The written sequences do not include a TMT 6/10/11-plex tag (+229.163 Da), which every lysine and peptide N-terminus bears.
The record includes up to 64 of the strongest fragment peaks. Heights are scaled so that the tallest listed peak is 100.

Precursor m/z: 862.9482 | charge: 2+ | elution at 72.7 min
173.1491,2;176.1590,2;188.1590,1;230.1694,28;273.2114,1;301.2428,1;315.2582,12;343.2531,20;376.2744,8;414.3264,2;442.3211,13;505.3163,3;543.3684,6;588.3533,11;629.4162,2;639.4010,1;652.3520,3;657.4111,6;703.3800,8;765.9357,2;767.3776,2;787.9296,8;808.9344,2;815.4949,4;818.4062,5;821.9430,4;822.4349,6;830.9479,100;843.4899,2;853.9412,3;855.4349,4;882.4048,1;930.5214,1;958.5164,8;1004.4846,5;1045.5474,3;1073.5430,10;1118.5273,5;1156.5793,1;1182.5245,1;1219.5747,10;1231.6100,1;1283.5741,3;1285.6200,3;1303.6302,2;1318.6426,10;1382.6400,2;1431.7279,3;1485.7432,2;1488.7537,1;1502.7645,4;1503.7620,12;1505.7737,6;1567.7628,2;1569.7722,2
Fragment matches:
* 830.9479 = prec-64(2+)
* 230.1694 = cleaved tag
* 343.2531 = b_1
* 442.3211 = b_2
* 315.2582 = a_1
* 588.3533 = y_3-64
* 1318.6426 = y_9-64
* 1073.5430 = b_7
* 1219.5747 = y_8-64
* 376.2744 = y_1
* 703.3800 = y_4-64
* 958.5164 = b_6
* 657.4111 = b_4
* 543.3684 = b_3
* 1004.4846 = y_6-64
* 818.4062 = y_5-64
* 1118.5273 = y_7-64
* 815.4949 = a_5
* 505.3163 = y_2
* 1045.5474 = a_7
* 652.3520 = y_3
* 853.9412 = prec-18(2+)
* 1285.6200 = b_9-64
* 1283.5741 = y_8
* 1382.6400 = y_9
* 414.3264 = a_2
* 843.4899 = b_5
* 767.3776 = y_4
* 629.4162 = a_4
* 930.5214 = a_6
* 1156.5793 = b_8-64
* 639.4010 = b_4-18
* 882.4048 = y_5
* 1182.5245 = y_7
Candidate: IVTNWDDM[Oxidation]EK (0.99)
Modified residues: oxidation on M8; Chemical formula: C70[13C]8H123N15[15N]2O24S; Matched intensity: 82%; Backbone bonds with an ion: 9 of 9; Stretches of unproven order: none

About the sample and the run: In terms of species, the sample is from Homo sapiens. Conditions of this sample: strain: SK-MEL-28; material: melanoma cells. The peptides result from digestion with trypsin. Instrument and fragmentation method: Orbitrap Exploris 480, HCD.